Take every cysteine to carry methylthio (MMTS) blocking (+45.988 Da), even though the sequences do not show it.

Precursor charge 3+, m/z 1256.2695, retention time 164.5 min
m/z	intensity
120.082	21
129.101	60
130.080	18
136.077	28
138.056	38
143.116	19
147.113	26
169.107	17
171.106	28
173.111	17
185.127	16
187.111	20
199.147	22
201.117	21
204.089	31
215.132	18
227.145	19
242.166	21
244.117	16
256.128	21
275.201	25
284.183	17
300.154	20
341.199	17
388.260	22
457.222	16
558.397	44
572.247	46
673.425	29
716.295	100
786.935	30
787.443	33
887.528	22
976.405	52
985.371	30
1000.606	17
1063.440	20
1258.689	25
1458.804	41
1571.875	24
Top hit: RGNEDGSPYSGQDANCGNTLLISLEELVDDGLLKK
Chance of being right: 90%
Mass error: +1.1 ppm
Matched intensity: 53%
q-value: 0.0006
Annotation: {"129.10": "y1-H2O", "136.08": "imm. Y", "147.11": "y1", "457.22": "b4", "558.40": "y5", "572.25": "b5", "673.43": "y6", "716.30": "b7", "887.53": "y8", "976.41": "b9", "985.37": "b19^2", "1000.61": "y9", "1063.44": "b10", "1258.69": "y11", "1458.80": "y13", "1571.88": "y14"}

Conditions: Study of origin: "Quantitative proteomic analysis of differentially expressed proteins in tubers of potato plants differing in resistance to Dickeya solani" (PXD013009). Biological source: Solanum tuberosum. The sample: material: tuber tissue. The peptides come from proteins digested with trypsin. Acquired on Q Exactive.